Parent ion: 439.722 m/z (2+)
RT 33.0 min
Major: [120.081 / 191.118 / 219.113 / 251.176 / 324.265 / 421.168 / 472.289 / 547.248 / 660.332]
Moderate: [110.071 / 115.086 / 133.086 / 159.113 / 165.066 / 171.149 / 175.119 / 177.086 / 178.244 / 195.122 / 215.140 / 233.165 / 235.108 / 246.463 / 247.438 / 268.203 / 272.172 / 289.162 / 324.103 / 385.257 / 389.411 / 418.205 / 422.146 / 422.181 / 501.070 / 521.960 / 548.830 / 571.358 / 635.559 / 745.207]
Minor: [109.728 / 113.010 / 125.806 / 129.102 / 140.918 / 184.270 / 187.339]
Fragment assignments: 175.119 y1, 289.162 y2, 418.205 y3, 547.248 y4, 660.332 y5, 219.113 b2, 191.118 a2, 120.081 imm F
ID: AFIEENR (possible, 50%); AFLEENR (possible, 50%)
I/L variants: identical fragment masses.

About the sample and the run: Sample source (organism): Streptococcus pneumoniae. Conditions of this sample: strain: CCUG 17113; material: intact cells (surface-shaved peptides); medium: Columbia agar with 5% horse blood; time: 18 h (stationary phase); extract: trypsin surface shaving; method: Orbitrap Fusion Lumos, DDA. Enzyme used for proteolysis: trypsin.